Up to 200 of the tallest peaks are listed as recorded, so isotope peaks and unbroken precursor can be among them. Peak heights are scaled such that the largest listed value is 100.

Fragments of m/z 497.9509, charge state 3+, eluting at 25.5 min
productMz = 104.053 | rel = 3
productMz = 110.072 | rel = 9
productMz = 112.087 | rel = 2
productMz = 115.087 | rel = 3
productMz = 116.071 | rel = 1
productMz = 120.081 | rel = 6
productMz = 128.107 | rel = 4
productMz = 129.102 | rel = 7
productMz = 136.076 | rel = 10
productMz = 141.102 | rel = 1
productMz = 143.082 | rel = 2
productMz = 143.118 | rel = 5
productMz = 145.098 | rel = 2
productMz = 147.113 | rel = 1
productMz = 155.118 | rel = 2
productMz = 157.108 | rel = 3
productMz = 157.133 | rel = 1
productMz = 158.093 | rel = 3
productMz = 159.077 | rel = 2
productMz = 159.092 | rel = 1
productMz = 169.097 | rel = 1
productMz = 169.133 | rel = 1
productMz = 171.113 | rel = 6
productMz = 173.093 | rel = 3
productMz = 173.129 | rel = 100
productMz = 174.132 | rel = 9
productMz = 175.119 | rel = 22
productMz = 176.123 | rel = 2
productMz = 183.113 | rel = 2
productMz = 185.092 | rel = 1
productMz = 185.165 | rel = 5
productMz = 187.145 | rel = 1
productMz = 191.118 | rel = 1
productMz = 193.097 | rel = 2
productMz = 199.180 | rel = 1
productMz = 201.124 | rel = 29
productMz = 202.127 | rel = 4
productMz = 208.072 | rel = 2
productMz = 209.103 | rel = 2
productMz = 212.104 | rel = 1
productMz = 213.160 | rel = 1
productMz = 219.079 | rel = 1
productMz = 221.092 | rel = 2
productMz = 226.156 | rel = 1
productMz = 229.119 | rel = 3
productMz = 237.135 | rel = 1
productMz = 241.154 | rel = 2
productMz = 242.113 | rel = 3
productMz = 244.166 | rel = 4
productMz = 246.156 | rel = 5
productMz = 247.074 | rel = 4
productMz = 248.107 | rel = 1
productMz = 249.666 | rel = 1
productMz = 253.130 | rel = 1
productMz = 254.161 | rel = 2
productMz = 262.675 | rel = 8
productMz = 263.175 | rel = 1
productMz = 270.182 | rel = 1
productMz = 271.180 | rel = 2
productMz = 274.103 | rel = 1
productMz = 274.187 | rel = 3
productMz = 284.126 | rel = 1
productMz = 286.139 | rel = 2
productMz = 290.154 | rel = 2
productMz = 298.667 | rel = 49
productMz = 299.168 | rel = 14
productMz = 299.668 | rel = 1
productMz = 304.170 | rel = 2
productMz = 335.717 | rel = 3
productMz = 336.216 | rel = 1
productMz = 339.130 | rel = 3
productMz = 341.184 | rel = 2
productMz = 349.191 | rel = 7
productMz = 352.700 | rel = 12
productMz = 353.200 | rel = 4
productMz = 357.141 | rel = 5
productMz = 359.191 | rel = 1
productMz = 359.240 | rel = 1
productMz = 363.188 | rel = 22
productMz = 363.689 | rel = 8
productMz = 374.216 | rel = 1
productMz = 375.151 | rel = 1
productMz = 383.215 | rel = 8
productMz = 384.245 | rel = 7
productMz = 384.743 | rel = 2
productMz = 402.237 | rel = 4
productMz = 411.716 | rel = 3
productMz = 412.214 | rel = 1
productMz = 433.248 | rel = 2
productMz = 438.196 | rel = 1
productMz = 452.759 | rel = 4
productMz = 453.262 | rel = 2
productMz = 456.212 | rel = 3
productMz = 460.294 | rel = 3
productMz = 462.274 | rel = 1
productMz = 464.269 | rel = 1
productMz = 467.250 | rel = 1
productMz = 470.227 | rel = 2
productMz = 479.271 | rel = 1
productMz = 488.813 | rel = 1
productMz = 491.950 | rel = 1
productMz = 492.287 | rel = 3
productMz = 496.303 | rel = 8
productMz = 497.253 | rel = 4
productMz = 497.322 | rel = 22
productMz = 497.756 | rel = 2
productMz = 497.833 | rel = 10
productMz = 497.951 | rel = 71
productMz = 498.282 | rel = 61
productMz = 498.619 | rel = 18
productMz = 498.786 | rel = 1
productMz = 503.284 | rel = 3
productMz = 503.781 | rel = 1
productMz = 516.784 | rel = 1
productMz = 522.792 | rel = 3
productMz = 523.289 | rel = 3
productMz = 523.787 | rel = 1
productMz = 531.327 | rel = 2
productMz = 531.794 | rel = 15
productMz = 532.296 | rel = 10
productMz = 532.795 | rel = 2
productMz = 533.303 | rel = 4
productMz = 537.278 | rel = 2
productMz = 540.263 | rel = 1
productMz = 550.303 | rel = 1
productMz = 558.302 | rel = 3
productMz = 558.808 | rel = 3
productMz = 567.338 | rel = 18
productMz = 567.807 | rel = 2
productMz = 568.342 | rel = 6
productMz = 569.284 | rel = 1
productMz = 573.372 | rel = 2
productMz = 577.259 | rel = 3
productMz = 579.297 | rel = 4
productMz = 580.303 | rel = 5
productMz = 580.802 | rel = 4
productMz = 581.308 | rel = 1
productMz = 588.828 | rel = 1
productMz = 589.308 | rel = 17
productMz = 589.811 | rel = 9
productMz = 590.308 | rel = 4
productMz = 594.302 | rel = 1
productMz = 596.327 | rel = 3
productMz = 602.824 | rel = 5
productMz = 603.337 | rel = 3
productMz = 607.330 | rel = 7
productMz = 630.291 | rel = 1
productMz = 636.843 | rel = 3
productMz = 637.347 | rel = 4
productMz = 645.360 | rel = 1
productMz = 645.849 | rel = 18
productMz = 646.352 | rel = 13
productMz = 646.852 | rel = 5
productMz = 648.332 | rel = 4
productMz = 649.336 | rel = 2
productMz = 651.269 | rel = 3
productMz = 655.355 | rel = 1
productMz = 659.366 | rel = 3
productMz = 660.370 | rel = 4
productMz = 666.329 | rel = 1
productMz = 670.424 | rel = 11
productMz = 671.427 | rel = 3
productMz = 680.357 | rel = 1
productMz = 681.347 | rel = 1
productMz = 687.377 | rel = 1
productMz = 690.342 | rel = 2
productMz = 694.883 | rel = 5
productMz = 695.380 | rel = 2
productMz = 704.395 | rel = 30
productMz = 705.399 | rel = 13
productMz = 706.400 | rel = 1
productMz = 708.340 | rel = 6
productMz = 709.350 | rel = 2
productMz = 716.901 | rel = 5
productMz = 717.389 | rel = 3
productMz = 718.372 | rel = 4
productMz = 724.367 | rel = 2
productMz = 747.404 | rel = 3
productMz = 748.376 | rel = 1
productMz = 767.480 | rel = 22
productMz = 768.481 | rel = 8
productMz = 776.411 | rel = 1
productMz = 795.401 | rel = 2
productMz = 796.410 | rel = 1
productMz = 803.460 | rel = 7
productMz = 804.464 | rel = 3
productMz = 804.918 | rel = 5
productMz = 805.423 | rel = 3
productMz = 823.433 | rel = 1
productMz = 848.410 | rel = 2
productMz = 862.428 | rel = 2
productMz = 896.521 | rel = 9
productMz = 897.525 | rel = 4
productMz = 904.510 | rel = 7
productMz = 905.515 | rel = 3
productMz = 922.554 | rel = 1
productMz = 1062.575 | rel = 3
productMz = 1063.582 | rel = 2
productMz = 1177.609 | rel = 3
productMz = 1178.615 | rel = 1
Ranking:
  RRPADEPPLTALR, probability 0.99
Error: -0.6 ppm
Intensity explained: 36%
Bond coverage: 10 of 12
From protein: TetR-family transcriptional regulator (FRAAL2492, Q0RMV5)
Taxon: Frankia alni
Order not fixed by the main ion series: P3-A4
Peaks accounted for: 112.087 (immonium R-NH3) | 157.108 (b2^2) | 158.093 (y1-NH3) | 175.119 (y1) | 176.123 (y1 isotope) | 241.154 (b4^2) | 271.180 (y2-NH3) | 284.126 (internal PAD) | 290.154 (b5-NH3^2) | 298.667 (b5^2) | 299.168 (b5^2 isotope) | 299.668 (b5^2 2nd isotope) | 335.717 (y6^2) | 336.216 (y6^2 isotope) | 359.240 (y3) | 363.188 (b6^2) | 363.689 (b6^2 isotope) | 384.245 (y7^2) | 384.743 (y7^2 isotope) | 411.716 (b7^2) | 412.214 (b7^2 isotope) | 460.294 (y4) | 464.269 (b4-NH3) | 491.950 (precursor-H2O^3) | 497.951 (precursor^3) | 498.282 (precursor^3 isotope) | 498.619 (precursor^3 2nd isotope) | 516.784 (b9^2) | 558.302 (b10-H2O^2) | 558.808 (b10-H2O^2 isotope) | 573.372 (y5) | 579.297 (b5-NH3) | 596.327 (b5) | 602.824 (b11^2) | 659.366 (b12^2) | 670.424 (y6) | 671.427 (y6 isotope) | 708.340 (b6-NH3) | 767.480 (y7) | 768.481 (y7 isotope) | 896.521 (y8) | 897.525 (y8 isotope)
Likely also present: TVIDGTTVHALHAR (3+, m/z 497.61): 201.124 (b2) | 246.156 (y2) | 383.215 (y3) | 567.338 (y5) | 704.395 (y6) | 803.460 (y7) | 904.510 (y8) | 1062.575 (y10) | 1177.609 (y11)

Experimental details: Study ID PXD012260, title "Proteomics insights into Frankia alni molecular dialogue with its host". Species: Frankia alni ACN14a. Sample details: strain: ACN14a. Proteolysis: trypsin. The mass spectrometer was Q Exactive.